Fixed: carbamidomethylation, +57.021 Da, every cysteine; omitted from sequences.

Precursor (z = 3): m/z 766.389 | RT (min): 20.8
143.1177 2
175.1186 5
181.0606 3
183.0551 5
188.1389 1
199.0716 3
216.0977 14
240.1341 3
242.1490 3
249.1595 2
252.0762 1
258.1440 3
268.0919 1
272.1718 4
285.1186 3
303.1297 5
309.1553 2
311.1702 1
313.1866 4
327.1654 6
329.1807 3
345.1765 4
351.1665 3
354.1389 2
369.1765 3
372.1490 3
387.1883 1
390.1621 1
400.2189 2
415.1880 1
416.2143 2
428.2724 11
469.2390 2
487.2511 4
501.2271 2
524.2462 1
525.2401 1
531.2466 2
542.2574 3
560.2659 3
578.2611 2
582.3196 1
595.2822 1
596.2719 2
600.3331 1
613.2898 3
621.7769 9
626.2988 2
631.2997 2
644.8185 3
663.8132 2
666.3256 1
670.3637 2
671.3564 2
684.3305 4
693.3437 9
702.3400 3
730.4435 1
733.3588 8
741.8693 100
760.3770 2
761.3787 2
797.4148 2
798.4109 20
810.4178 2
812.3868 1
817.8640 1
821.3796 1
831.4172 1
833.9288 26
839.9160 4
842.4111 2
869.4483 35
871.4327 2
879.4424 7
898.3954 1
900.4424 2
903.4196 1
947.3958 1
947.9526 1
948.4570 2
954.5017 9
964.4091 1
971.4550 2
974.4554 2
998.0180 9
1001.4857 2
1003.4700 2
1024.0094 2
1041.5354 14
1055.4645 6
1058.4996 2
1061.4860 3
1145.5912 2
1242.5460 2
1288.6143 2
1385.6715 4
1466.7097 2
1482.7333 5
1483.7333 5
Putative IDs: {"SQSSK(ac)AAIPPPVYEEQDRPR": 0.99}
Elemental formula: C99H157N29O34
Theoretical neutral mass: 2296.1448 Da
Share of listed intensity explained: 73%
Bond coverage: 13 of 19
Protein match: Splicing factor 45 (RBM17, Q96I25)
Position in protein: 202-221
Organism: Homo sapiens
Neutral mass: 2296.145 Da
Assignments:
143.1177 imm. K(ac)
175.1186 y1
199.0716 b2-NH3
216.0977 b2
240.1341 internal SK(ac)-H2O
242.1490 internal K(ac)A
258.1440 internal SK(ac)
272.1718 y2
285.1186 b3-H2O
303.1297 b3
311.1702 internal SK(ac)A-H2O
313.1866 internal K(ac)AA
327.1654 internal SSK(ac)-H2O
329.1807 internal SK(ac)A
345.1765 internal SSK(ac)
372.1490 b4-H2O
390.1621 b4
400.2189 internal SK(ac)AA
416.2143 internal SSK(ac)A
428.2724 y3
542.2574 b5-H2O
560.2659 b5
613.2898 b6-H2O
631.2997 b6
644.8185 y10++
671.3564 y5
684.3305 b7-H2O
693.3437 y11++
702.3400 b7
733.3588 y12-NH3++
741.8693 y12++
760.3770 parent-H2O+++
797.4148 b8-H2O
798.4109 y13++
833.9288 y14++
869.4483 y15++
954.5017 y16++
998.0180 y17++
1041.5354 y18++
1385.6715 y11
1482.7333 y12
1483.7333 y12 iso1

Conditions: Derived from Homo sapiens. A COFRADIC protocol is applied to enrich ubiquitinated peptides from a native human Jurkat cell lysate and map endogenous ubiquitination sites without tagged ubiquitin or remnant antibodies. A single lysate was processed and its COFRADIC fractions were analysed separately by LC-MS/MS. Conditions of this sample: run type: fraction series; strain: Jurkat; material: cell lysate; extract: ubiquitinated peptides (COFRADIC enrichment); method: Q Exactive. Digestion protease: trypsin. Fragmentation: HCD.